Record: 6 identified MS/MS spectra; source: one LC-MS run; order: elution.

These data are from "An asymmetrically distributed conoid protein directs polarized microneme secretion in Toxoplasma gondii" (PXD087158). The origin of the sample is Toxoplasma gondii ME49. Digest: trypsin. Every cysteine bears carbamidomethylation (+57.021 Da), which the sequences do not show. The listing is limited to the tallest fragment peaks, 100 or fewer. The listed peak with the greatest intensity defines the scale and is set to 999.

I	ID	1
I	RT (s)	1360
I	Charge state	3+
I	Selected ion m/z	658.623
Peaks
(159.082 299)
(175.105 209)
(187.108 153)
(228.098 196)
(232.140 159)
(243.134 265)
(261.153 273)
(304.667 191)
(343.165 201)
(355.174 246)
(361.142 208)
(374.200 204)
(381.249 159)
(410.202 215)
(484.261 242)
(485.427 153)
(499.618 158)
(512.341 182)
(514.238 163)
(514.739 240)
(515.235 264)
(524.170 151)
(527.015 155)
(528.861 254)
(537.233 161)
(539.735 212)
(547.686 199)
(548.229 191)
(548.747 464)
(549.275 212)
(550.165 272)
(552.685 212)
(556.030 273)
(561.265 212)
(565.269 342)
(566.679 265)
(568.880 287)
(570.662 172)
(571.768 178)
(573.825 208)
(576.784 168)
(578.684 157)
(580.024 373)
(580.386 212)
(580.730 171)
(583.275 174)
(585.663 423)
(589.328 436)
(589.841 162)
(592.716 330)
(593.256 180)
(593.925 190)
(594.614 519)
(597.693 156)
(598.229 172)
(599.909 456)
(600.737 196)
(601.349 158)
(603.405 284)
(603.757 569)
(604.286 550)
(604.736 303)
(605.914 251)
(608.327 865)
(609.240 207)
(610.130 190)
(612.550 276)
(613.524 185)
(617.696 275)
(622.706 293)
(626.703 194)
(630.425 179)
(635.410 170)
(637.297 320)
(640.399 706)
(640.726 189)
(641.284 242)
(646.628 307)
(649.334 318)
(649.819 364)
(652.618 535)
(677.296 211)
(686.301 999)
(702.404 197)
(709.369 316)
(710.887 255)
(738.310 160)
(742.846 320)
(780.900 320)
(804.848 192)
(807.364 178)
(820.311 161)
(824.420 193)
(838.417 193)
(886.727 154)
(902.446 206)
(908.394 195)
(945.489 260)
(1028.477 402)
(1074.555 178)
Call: GTSDELM[Oxidation]QEEETPHAAGR
Estimated confidence: secure
Alternatives: nothing close
Ion assignments:
ion	m/z
b3-H2O+	228.098
y2+	232.140
y6++	304.667
y6+	608.327
precursor-H2O+++	652.618
y12-H2O++	677.296
y12++	686.301
y7+	709.369
y13++	742.846
y14++	807.364
y8+	838.417
y16++	908.394

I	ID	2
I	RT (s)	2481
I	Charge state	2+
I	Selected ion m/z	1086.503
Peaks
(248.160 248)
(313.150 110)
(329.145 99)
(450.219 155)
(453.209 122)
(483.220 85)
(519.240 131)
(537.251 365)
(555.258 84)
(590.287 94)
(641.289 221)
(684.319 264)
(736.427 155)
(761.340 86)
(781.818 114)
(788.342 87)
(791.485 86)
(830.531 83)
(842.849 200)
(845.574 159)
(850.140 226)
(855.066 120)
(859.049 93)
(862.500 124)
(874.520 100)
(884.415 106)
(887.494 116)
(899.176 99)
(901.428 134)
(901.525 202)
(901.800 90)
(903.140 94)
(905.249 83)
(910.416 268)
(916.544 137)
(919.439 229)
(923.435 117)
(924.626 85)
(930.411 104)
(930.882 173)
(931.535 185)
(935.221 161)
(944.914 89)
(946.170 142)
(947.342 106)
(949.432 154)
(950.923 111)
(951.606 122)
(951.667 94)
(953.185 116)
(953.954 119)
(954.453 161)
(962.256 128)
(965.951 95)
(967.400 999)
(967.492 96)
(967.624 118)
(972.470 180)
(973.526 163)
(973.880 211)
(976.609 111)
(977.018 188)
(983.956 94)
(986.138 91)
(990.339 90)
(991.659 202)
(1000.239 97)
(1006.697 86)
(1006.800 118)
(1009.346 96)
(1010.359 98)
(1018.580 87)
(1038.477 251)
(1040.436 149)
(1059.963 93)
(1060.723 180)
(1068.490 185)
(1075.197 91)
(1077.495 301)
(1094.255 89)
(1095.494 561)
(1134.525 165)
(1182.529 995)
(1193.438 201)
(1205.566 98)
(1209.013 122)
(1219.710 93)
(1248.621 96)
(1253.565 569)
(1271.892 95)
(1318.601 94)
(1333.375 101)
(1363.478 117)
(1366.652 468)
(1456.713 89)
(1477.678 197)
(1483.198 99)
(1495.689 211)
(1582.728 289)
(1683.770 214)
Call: ASTSAATSELASGAGPEFSSDTK
Estimated confidence: secure
Alternatives: nothing close
Ion assignments:
ion	m/z
y2+	248.160
b4-H2O+	329.145
y4+	450.219
y5-H2O+	519.240
y5+	537.251
y6+	684.319
b9-H2O+	788.342
b10-H2O+	901.428
y8+	910.416
b10+	919.439
y9-H2O+	949.432
b11-H2O+	972.470
y10+	1038.477
y11+	1095.494
b13+	1134.525
y12+	1182.529
b14+	1205.566
y13+	1253.565
y14+	1366.652
y15-H2O+	1477.678
y15+	1495.689
y16+	1582.728
y17+	1683.770

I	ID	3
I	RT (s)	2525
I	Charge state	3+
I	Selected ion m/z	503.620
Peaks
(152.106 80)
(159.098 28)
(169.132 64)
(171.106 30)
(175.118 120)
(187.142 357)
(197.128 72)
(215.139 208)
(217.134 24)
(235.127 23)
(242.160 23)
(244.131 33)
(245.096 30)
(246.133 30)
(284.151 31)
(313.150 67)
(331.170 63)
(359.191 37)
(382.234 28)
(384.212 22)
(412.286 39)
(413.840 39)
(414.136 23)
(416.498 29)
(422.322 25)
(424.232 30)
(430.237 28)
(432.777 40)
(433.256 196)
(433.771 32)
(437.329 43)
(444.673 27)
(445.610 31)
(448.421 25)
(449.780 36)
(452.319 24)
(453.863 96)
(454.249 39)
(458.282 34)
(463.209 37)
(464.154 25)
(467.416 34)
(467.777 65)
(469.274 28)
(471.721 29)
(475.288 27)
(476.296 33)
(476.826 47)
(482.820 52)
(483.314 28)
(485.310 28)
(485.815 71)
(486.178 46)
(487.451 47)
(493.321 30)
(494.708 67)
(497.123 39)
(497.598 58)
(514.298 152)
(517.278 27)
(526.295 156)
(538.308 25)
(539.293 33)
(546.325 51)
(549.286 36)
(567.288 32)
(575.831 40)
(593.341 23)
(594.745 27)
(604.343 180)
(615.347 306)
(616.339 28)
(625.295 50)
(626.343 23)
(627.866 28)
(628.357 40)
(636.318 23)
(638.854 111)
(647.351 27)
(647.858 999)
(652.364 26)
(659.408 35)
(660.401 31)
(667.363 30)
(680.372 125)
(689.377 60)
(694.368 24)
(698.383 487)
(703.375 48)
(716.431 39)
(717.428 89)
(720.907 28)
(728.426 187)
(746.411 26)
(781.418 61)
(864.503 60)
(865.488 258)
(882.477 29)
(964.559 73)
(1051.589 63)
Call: LTSGVSVHLTPLER
Estimated confidence: secure
Alternatives: nothing close
Ion assignments:
ion	m/z
y1+	175.118
a2+	187.142
b2-H2O+	197.128
b2+	215.139
internal SGV	244.131
b4+	359.191
y4+	514.298
y9++	526.295
y10++	575.831
y11++	604.343
y5+	615.347
b7-H2O+	626.343
y12-H2O++	638.854
y12++	647.858
y13-H2O++	689.377
y13++	698.383
y6+	728.426
b8+	781.418
y7+	865.488
y8+	964.559
y9+	1051.589
Likely interfering peptide: AAFGLASAGIK [z=2] - y5+ 475.288, y6+ 546.325, y7+ 659.408, y8+ 716.431

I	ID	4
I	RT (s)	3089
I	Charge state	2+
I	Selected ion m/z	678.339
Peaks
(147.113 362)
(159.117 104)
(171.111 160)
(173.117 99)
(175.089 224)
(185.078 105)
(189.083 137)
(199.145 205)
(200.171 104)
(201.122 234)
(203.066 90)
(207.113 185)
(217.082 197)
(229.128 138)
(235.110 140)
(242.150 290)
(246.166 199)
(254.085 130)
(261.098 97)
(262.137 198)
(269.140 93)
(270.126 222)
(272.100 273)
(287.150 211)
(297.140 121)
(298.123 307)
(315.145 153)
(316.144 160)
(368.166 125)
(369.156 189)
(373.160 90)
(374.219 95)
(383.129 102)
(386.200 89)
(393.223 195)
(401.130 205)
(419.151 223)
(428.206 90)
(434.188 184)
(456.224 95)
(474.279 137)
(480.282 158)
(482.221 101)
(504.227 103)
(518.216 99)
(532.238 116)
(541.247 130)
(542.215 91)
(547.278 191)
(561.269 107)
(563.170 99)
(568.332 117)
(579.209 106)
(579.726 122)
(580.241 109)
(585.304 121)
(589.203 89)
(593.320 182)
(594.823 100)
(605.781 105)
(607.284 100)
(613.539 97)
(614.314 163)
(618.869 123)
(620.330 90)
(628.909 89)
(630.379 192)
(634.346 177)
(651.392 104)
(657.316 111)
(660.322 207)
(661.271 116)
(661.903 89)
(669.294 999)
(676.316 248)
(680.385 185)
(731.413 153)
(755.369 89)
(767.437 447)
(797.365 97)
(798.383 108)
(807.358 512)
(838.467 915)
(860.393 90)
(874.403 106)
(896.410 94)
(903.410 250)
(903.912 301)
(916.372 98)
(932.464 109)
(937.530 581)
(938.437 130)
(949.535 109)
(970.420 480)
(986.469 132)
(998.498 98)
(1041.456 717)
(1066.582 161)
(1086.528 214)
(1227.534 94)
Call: DSSEVASSLSFVK
Estimated confidence: secure
Alternatives: nothing close
Ion assignments:
ion	m/z
y1+	147.113
b2+	203.066
b4-H2O+	401.130
y4+	480.282
b5+	518.216
y6+	680.385
y7+	767.437
y8+	838.467
y9+	937.530
y10+	1066.582

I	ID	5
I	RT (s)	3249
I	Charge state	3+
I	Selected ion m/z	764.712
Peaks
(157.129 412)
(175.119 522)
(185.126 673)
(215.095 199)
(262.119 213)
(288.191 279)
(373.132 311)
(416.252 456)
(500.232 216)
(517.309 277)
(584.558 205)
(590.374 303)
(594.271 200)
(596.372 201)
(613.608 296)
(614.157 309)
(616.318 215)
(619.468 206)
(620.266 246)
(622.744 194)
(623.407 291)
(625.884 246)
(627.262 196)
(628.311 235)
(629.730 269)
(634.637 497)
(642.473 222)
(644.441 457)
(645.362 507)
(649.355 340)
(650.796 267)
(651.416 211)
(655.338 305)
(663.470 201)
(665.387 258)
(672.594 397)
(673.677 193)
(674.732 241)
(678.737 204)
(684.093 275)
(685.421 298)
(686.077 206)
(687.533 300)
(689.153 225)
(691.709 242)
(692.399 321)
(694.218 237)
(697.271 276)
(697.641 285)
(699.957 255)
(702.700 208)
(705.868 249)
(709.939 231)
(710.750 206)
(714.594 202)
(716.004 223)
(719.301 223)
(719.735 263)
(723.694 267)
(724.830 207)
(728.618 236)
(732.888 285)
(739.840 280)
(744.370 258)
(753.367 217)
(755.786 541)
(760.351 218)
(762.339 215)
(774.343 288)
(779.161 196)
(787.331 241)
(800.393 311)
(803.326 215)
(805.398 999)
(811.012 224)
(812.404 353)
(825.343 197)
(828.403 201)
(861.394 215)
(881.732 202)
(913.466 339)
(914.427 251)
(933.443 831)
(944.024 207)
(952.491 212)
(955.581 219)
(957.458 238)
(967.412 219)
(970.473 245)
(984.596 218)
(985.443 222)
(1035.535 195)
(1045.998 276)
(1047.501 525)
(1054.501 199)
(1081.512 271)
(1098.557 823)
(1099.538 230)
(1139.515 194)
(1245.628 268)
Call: LALSYHDLGQFNQCQTQLR
Estimated confidence: secure
Alternatives: nothing close
Ion assignments:
ion	m/z
y1+	175.119
b2+	185.126
y4+	517.309
y5+	645.362
b13++	744.370
b7+	800.393
y6+	805.398
b8+	913.466
b9-H2O+	952.491
y17-NH3++	1045.998
y8+	1047.501
y17++	1054.501
b10+	1098.557
b11+	1245.628

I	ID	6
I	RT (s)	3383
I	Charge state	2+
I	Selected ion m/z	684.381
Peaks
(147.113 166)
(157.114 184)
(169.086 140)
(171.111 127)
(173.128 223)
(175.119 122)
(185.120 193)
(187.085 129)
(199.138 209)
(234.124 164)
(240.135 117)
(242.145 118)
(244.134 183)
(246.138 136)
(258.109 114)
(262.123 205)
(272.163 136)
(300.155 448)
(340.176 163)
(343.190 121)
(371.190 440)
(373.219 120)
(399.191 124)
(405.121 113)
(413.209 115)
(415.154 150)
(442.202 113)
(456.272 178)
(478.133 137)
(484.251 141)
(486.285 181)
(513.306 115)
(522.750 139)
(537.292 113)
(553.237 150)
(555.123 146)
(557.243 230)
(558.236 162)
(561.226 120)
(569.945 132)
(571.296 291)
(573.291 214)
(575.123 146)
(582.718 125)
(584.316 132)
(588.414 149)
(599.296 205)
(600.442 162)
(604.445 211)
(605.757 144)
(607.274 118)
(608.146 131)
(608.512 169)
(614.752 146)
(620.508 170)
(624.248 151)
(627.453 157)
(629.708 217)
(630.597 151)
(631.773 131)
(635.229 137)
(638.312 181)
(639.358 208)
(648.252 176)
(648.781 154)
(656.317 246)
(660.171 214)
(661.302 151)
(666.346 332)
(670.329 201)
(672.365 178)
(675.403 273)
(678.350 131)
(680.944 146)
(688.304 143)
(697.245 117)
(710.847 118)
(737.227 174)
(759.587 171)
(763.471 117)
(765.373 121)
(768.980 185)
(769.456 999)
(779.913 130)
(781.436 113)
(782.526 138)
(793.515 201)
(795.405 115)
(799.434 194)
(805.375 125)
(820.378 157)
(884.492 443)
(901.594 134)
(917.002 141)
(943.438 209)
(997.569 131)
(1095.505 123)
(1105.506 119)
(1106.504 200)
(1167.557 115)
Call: LADALDPSVLTPR
Estimated confidence: secure
Alternatives: nothing close
Ion assignments:
ion	m/z
y1+	175.119
a3+	272.163
b3+	300.155
b4+	371.190
y3+	373.219
b6+	599.296
b7-H2O+	678.350
b8-H2O+	765.373
y7+	769.456
y8+	884.492
y9+	997.569